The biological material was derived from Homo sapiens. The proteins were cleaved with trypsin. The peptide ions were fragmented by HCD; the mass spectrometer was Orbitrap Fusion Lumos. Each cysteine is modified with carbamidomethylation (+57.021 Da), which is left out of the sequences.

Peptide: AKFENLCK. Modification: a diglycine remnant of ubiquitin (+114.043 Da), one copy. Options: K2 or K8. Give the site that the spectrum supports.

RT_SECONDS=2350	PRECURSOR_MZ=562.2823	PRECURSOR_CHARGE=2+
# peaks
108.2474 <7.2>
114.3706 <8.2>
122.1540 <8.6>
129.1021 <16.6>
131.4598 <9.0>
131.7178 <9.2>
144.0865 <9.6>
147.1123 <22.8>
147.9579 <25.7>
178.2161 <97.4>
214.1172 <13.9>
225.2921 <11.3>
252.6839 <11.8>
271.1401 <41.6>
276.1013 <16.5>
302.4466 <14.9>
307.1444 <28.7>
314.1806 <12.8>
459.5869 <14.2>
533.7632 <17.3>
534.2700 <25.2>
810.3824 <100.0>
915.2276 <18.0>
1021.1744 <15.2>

The evidence from y1 at 147.1123, y2 at 307.1444 and y6 at 810.3824 fits K2 and not K8. The site is K2, that is, AK[GG]FENLCK.

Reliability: 99%
Peak annotations:
129.1021 y1-H2O
147.1123 y1
307.1444 y2
314.1806 b2
534.2700 y4
810.3824 y6